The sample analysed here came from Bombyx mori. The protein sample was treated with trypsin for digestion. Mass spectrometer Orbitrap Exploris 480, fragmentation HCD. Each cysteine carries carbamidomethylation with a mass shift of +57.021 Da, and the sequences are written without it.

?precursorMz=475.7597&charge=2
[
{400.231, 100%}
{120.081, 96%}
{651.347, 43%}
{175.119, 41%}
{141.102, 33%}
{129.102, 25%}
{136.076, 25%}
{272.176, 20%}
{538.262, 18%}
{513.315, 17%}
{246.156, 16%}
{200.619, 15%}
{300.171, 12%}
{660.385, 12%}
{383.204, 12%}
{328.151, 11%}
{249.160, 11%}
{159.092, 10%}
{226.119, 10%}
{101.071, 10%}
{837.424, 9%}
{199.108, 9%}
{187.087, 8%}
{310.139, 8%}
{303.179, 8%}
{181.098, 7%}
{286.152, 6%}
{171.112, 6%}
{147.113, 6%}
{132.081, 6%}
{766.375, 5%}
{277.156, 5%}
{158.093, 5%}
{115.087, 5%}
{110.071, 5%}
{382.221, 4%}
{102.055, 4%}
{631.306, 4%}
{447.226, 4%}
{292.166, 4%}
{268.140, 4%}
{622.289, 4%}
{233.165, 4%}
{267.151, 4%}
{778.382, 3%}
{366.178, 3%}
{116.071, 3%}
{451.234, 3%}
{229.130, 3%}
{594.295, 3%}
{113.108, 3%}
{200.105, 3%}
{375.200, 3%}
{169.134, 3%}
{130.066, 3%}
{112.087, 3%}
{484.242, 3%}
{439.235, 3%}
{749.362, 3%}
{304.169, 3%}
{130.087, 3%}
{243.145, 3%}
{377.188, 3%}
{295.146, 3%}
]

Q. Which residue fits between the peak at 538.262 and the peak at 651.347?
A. Observed difference: 113.085. Matching residue: leucine or isoleucine (L/I). Residue mass: 113.084.

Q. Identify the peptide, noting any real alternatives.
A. LWIYEAR (confident, 99%)

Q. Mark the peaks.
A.
102.055: immonium E
112.087: immonium R-NH3
136.076: immonium Y
158.093: y1-NH3
159.092: immonium W
175.119: y1
229.130: y2-NH3
246.156: y2
272.176: a2
300.171: b2
375.200: y3
538.262: y4
651.347: y5
837.424: y6

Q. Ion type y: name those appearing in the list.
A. y1, y2, y3, y4, y5 and y6.

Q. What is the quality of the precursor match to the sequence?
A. The theoretical value, m/z 475.7584, yields a relative error of +2.8 ppm.

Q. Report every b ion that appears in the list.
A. b2.